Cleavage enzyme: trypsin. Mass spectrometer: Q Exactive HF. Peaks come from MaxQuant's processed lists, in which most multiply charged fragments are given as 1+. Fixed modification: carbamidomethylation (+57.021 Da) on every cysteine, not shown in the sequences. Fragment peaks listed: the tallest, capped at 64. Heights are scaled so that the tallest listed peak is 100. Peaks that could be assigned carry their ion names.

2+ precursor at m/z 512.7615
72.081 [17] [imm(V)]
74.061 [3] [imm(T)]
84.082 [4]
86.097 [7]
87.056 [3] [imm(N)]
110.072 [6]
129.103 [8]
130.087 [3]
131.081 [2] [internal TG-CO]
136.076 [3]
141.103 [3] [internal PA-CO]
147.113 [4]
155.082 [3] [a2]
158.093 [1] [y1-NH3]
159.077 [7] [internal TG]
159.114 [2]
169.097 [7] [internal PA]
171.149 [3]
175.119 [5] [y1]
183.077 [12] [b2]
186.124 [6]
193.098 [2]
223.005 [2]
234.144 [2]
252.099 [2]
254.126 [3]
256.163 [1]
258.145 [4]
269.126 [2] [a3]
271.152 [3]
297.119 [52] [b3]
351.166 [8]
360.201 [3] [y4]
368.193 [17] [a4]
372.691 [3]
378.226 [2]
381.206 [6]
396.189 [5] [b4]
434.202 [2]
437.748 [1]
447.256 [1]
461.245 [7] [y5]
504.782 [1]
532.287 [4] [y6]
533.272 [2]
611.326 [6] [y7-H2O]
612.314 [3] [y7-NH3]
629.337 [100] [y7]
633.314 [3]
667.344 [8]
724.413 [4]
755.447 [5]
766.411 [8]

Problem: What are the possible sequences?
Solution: (pyro)-QANVPATGGAR
Conf.: 99%

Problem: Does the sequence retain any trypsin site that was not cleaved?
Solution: It has none.

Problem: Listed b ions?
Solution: b2, b3 and b4.

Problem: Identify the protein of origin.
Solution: Mitochondrial acidic protein MAM33 (BJF96_g5772, A0A2J8C1J4), residues 159 to 169.